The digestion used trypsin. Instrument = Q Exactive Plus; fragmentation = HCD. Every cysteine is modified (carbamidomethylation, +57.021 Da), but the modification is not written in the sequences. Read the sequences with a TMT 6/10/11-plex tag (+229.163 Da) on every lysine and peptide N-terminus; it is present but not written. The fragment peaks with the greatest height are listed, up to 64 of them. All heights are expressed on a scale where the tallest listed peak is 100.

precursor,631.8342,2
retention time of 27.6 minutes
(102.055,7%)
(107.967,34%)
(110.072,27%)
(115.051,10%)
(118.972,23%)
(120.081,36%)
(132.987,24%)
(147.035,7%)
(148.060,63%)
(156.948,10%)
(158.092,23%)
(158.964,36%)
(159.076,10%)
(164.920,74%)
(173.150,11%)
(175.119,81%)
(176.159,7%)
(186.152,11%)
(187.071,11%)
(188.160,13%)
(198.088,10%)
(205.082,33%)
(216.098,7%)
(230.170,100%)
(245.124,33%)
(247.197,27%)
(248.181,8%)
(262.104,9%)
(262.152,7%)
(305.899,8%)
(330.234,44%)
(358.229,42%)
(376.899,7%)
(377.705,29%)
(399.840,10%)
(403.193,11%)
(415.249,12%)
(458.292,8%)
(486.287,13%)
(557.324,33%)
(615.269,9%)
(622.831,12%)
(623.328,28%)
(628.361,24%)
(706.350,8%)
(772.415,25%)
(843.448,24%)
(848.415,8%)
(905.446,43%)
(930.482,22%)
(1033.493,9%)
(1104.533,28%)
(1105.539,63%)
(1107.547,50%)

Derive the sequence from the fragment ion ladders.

The 2+ precursor at m/z 631.8342 corresponds to a neutral mass of 1261.654 Da.

y ions, from the C-terminus, starting at water plus a proton (19.018):
y1 175.119: +156.101 = R
y2 262.152: +87.033 = S
y ion 706.350: +444.198 = a gap, not read here
y ion 848.415: +142.065 = tentatively A + A
y ion 905.446: +57.031 = G
Final y -> MH+: 357.22 = Q with the terminal +229.16

Reading from the N-terminal end, the b series starts at a proton (1.007):
b1 358.229: +357.222 = Q with the terminal +229.16
b2 415.249: +57.020 = G
b3 486.287: +71.038 = A
b4 557.324: +71.037 = A
b5 628.361: +71.037 = A
b7 772.415: +144.054 = a gap, perhaps G + S
b8 843.448: +71.033 = A
b9 930.482: +87.034 = S
Last b -> MH+ - H2O (whole peptide): 314.17 = a gap, not read here

Joining the ladders at b 930.482 and y 262.152: 71.03 = A

So far the sequence reads QGAAA[gap 144.054]ASASR, with masses in place of the unread parts.

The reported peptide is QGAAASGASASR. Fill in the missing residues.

144.054: SG, 144.053 by calculation
Whole peptide: calculated 1261.658 Da, measured 1261.654.

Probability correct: 99%
Matched peaks: y1+ 175.12, y2+ 262.15, y8+ 706.35, y10+ 848.42, y11+ 905.45, b1+ 358.23, b2+ 415.25, b3+ 486.29, b4+ 557.32, b5+ 628.36, b7+ 772.42, b8+ 843.45, b9+ 930.48, y1-NH3+ 158.09, y2-NH3+ 245.12, y4-NH3+ 403.19, a1+ 330.23, a3+ 458.29, precursor-H2O++ 622.83, precursor-NH3++ 623.33, int ASG-H2O 198.09, int ASG 216.10, whole tag 230.17